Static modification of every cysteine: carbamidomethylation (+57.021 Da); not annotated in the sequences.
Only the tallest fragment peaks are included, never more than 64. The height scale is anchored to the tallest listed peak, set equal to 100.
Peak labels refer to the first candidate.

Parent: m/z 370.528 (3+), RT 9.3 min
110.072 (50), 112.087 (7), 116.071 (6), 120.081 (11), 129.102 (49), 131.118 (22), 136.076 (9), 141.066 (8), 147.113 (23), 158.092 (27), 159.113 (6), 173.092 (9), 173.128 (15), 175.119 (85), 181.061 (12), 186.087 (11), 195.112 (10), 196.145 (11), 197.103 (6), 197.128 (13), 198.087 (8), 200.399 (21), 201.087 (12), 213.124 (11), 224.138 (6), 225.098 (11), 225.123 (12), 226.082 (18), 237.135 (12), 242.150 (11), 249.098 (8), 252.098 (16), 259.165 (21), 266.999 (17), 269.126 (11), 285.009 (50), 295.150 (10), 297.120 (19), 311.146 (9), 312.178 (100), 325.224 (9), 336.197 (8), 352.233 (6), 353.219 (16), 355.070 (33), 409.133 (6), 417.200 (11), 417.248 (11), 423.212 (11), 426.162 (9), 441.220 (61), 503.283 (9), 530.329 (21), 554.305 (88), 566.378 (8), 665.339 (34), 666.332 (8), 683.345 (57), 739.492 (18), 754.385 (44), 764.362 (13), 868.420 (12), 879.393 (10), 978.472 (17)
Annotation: y1 +R 175.119, y2 +H 312.178, y3 +E 441.220, y4 +L 554.305, y5 +E 683.345, y6 +A 754.385, y7 +N 868.420, b2 +IQ 242.150, y1-NH3 158.092, y2-NH3 295.150, y3-H2O 423.212, y5-H2O 665.339, y8-H2O 978.472, b2-H2O 224.138, b2-NH3 225.123, internal AE-CO 173.092, internal NA 186.087, internal AE 201.087, imm H 110.072, imm R-NH3 112.087
Best match: IQNAELEHR (confident)
Mods: none; Elemental formula: C46H76N16O16; Backbone bonds with an ion: 7 of 8; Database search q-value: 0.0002; Protein match: Hsp90 co-chaperone Cdc37 (Cdc37, A0A7M6UEA0)

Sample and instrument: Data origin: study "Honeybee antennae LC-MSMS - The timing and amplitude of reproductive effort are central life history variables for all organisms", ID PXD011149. The sample is from Apis mellifera. The study asks why honey bees selected for royal jelly production raise far more queens, focusing on sensory differences in nurse bees. Antennal proteomes of nurse bees from unselected Italian bees and royal jelly bees (3 colonies each) were compared by label-free quantification. For digestion, trypsin was used. Note that the instrument was Q Exactive.